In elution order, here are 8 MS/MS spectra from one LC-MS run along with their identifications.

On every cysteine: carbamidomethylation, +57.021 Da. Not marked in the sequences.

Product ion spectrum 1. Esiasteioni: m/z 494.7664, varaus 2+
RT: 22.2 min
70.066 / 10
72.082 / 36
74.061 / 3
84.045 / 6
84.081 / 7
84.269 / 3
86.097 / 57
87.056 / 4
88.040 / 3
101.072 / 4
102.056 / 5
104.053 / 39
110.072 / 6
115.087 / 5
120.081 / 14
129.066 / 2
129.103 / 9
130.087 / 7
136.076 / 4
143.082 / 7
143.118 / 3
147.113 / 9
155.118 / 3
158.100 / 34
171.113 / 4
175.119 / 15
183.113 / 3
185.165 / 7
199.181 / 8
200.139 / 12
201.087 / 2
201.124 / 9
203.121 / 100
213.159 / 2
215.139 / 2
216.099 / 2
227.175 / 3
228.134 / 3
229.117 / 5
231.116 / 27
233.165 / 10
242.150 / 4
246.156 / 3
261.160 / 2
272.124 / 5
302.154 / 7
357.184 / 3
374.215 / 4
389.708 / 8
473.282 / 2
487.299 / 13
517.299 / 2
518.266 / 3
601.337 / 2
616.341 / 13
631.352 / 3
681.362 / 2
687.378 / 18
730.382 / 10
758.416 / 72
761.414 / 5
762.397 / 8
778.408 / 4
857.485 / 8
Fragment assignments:
72.082	imm V
84.045	imm E-H2O
86.097	imm L/I
101.072	imm Q
102.056	imm E
104.053	imm M
115.087	AA-CO internal
143.082	AA internal
143.118	VA-CO internal
171.113	VA internal
175.119	y(1)
201.087	AE internal
203.121	a(2)
231.116	b(2)
242.150	LQ internal
246.156	y(2)
272.124	AAE internal
302.154	b(3)
374.215	y(3)
487.299	y(4)
616.341	y(5)
687.378	y(6)
758.416	y(7)
857.485	y(8)
ID: MVAAELQAR
P(correct): 99%
Modified residues: none; Precursor mass error: +1.1 ppm; Backbone bonds with an ion: 8 of 8

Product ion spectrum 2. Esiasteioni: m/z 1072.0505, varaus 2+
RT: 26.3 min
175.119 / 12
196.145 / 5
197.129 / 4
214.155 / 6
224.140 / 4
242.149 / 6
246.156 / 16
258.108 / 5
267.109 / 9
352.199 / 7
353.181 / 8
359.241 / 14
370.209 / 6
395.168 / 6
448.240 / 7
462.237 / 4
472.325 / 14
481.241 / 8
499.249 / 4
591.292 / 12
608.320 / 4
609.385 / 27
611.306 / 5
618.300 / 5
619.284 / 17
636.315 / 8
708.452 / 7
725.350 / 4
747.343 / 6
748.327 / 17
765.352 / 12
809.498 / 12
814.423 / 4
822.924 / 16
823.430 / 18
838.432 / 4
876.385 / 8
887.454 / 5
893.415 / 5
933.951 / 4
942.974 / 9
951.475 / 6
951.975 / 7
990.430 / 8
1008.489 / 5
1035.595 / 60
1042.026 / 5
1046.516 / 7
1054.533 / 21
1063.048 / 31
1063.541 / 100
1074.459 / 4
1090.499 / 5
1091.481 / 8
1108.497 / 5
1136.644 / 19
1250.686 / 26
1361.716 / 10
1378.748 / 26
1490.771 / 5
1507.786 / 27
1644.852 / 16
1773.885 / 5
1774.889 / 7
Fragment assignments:
175.119	y(1)
214.155	a(2)
224.140	b(2)-H2O
242.149	b(2)
246.156	y(2)
258.108	QE internal
267.109	EH internal
352.199	b(3)-H2O
353.181	b(3)-NH3
359.241	y(3)
370.209	b(3)
395.168	QEH internal
472.325	y(4)
481.241	b(4)-H2O
499.249	b(4)
609.385	y(5)
618.300	b(5)-H2O
619.284	b(5)-NH3
636.315	b(5)
708.452	y(6)
747.343	b(6)-H2O
748.327	b(6)-NH3
765.352	b(6)
809.498	y(7)
814.423	y(14)-NH3^2
822.924	y(14)^2
823.430	y(14)^2 13C
876.385	b(7)-NH3
887.454	y(15)^2
893.415	b(7)
942.974	y(16)-NH3^2
951.475	y(16)^2
951.975	y(16)^2 13C
990.430	b(8)-NH3
1035.595	y(9)
1063.048	precursor-H2O^2
1063.541	precursor-NH3^2
1090.499	b(9)-H2O
1091.481	b(9)-NH3
1108.497	b(9)
1136.644	y(10)
1250.686	y(11)
1361.716	y(12)-NH3
1378.748	y(12)
1490.771	y(13)-NH3
1507.786	y(13)
1644.852	y(14)
1773.885	y(15)
1774.889	y(15) 13C
ID: QIQEHEQNTPETVHLIAR
P(correct): 99%
Modified residues: none; Precursor mass error: +2.2 ppm; Backbone bonds with an ion: 15 of 17

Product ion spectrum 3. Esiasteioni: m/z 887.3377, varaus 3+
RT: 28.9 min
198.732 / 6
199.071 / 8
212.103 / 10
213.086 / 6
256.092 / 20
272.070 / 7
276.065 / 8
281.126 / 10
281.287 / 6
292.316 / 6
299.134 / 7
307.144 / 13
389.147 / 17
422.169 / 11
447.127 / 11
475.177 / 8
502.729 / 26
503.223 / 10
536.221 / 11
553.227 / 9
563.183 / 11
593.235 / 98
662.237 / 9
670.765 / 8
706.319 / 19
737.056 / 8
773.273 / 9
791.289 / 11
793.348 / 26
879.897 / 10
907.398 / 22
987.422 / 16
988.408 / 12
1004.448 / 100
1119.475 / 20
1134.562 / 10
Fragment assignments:
212.103	PN internal
213.086	DP internal
256.092	b(3)-H2O
276.065	CD internal
281.126	PNS-H2O internal
299.134	PNS internal
389.147	ECV internal
422.169	y(3)
447.127	GNCD internal
502.729	y(9)^2
536.221	y(4)
563.183	b(5)
593.235	y(5)
662.237	b(6)
706.319	y(6)
773.273	b(7)-H2O
791.289	b(7)
793.348	y(7)
907.398	y(8)
987.422	y(9)-NH3
1004.448	y(9)
1119.475	y(10)
ID: DGTECVECACSGNTDPNSIGNCDK
P(correct): 90%
Modified residues: only the fixed ones; Precursor mass error: +0.8 ppm; Backbone bonds with an ion: 11 of 23

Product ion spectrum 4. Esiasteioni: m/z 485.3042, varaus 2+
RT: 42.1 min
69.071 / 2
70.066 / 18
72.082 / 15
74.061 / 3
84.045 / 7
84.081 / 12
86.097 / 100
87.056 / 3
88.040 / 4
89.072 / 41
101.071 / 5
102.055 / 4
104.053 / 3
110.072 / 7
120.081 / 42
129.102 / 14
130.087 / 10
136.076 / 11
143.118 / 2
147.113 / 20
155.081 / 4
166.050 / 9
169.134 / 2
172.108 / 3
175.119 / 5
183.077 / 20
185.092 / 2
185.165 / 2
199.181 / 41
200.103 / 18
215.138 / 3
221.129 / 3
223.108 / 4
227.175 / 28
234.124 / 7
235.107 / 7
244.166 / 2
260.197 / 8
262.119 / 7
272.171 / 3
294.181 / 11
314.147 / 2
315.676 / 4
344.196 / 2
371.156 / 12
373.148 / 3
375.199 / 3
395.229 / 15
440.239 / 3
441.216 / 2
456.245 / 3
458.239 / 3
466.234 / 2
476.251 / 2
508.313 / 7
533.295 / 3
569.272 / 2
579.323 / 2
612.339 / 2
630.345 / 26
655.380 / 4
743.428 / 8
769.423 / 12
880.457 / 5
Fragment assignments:
70.066	imm P
84.081	imm K-NH3
86.097	imm L/I
88.040	imm D
129.102	y(1)-H2O
130.087	y(1)-NH3
147.113	y(1)
185.092	PS internal
199.181	a(2)
227.175	b(2)
260.197	y(2)
315.676	y(6)^2
371.156	PSAD internal
533.295	y(5)
612.339	y(6)-H2O
630.345	y(6)
743.428	y(7)
ID: LIIPSADLK
P(correct): 99%
Modified residues: none; Precursor mass error: +3.3 ppm; Backbone bonds with an ion: 5 of 8

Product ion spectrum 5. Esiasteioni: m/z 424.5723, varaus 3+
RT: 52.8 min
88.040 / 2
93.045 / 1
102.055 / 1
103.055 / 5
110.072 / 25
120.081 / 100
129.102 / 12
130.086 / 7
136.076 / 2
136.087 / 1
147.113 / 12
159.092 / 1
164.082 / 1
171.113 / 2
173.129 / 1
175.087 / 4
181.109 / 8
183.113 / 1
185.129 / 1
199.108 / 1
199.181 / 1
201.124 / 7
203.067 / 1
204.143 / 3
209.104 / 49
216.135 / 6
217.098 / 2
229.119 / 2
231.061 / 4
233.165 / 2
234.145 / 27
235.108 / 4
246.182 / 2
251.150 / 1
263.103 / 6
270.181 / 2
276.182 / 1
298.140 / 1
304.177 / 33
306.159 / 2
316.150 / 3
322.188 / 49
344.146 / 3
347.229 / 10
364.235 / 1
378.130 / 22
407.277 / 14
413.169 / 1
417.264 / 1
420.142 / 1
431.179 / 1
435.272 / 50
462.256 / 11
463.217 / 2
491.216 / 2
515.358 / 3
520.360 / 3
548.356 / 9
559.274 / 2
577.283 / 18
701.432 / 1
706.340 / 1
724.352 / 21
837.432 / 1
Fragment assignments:
88.040	imm D
110.072	imm H
120.081	imm F
129.102	y(1)-H2O
130.086	y(1)-NH3
147.113	y(1)
173.129	LS-CO internal
181.109	a(2)
183.113	LS-H2O internal
185.129	AL internal
201.124	LS internal
203.067	DD-CO internal
209.104	b(2)
216.135	y(2)-H2O
229.119	DL internal
231.061	DD internal
234.145	y(2)
235.108	FD-CO internal
263.103	FD internal
298.140	DLS-H2O internal
304.177	b(3)-H2O
316.150	DLS internal
322.188	b(3)
344.146	DDL internal
347.229	y(3)
378.130	FDD internal
407.277	a(4)
417.264	b(4)-H2O
431.179	DDLS internal
435.272	b(4)
462.256	y(4)
491.216	IFDD internal
520.360	a(5)
548.356	b(5)
559.274	y(5)-H2O
577.283	y(5)
706.340	y(6)-H2O
724.352	y(6)
837.432	y(7)
ID: HALIIFDDLSK
P(correct): 99%
Modified residues: none; Precursor mass error: +2.3 ppm; Backbone bonds with an ion: 9 of 10

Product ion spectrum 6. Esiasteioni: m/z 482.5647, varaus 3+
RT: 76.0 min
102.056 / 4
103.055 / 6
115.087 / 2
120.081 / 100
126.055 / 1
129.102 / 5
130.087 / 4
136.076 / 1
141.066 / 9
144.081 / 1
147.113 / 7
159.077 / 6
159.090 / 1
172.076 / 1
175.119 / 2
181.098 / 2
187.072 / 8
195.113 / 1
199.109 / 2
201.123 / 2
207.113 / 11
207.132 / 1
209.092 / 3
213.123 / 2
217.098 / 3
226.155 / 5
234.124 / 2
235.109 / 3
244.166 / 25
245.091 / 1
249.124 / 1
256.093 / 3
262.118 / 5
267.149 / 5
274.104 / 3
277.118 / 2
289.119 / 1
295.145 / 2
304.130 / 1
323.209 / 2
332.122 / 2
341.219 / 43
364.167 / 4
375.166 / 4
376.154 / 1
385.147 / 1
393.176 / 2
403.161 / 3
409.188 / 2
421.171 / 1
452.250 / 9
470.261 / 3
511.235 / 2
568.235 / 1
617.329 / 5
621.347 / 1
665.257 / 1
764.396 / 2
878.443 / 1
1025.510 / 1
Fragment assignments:
102.056	imm E
120.081	imm F
129.102	y(1)-H2O
130.087	y(1)-NH3
147.113	y(1)
159.077	a(2)
187.072	b(2)
195.113	PP internal
207.113	SF-CO internal
217.098	SF-H2O internal
226.155	y(2)-H2O
234.124	FN-CO internal
235.109	SF internal
244.166	y(2)
249.124	FE-CO internal
256.093	b(3)-H2O
262.118	FN internal
267.149	FF-CO internal
274.104	b(3)
277.118	FE internal
295.145	FF internal
323.209	y(3)-H2O
341.219	y(3)
393.176	a(4)
403.161	b(4)-H2O
409.188	FFN internal
421.171	b(4)
452.250	y(4)-H2O
470.261	y(4)
568.235	b(5)
617.329	y(5)
665.257	b(6)-NH3
764.396	y(6)
878.443	y(7)
1025.510	y(8)
ID: ADSFFNFFEPPK
P(correct): 99%
Modified residues: none; Precursor mass error: +4.1 ppm; Backbone bonds with an ion: 10 of 11

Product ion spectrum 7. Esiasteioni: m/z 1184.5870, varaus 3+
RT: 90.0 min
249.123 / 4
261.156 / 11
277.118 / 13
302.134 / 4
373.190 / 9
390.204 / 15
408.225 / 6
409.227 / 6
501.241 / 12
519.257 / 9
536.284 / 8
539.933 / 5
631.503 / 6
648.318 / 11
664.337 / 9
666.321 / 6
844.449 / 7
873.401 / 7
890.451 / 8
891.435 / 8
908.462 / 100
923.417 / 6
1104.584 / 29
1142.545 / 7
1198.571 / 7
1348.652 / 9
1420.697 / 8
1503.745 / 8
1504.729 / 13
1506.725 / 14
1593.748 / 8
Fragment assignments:
249.123	a(2)
261.156	y(2)
277.118	b(2)
373.190	PFQ internal
390.204	b(3)
408.225	y(3)
519.257	y(4)-NH3
536.284	y(4)
648.318	PFQQF internal
664.337	y(5)
666.321	y(11)-NH3^2
891.435	y(7)-NH3
908.462	y(7)
1104.584	y(9)
1348.652	y(11)
1503.745	b(14)
1506.725	y(13)
1593.748	y(14)
ID: FELLSLADNTVGWGPLASSSSADEPVPFQQFNK
P(correct): 90%
Modified residues: none; Precursor mass error: +3.8 ppm; Backbone bonds with an ion: 12 of 32

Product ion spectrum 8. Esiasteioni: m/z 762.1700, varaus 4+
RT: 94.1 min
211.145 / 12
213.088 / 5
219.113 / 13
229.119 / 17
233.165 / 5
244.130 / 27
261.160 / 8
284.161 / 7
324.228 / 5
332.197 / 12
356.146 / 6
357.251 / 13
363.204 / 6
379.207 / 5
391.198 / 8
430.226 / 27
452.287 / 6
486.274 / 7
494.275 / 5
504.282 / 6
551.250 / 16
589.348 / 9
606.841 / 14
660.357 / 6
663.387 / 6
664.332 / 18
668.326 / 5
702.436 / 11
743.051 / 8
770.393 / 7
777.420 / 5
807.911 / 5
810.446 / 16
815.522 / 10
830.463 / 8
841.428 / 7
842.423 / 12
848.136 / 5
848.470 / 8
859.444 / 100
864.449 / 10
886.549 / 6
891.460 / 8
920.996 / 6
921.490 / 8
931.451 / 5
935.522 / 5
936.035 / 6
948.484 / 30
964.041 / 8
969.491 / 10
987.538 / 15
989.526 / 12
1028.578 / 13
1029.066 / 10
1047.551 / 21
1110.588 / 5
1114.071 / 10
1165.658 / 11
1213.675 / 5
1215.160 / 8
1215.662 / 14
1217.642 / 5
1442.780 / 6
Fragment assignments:
244.130	b(3)
324.228	LLP internal
332.197	AFL internal
363.204	a(4)
379.207	IQH internal
391.198	b(4)
430.226	y(8)^2
452.287	PIIQ internal
486.274	b(5)-H2O
494.275	y(9)^2
504.282	b(5)
589.348	PIIQH internal
807.911	y(16)^2
810.446	y(23)^3
841.428	y(8)-H2O
842.423	y(8)-NH3
848.136	y(24)^3
848.470	y(24)^3 13C
859.444	y(8)
864.449	y(17)^2
920.996	y(18)^2
921.490	y(18)^2 13C
987.538	y(9)
989.526	y(19)^2
1215.160	y(23)^2
1215.662	y(23)^2 13C
1217.642	y(11)
ID: TAAFLLPIIQHILAGGPDMVKPPAFTNGR
P(correct): 90%
Modified residues: none; Precursor mass error: -4.1 ppm; Backbone bonds with an ion: 11 of 28

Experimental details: The proteins had been digested by trypsin. Fragmentation method: HCD.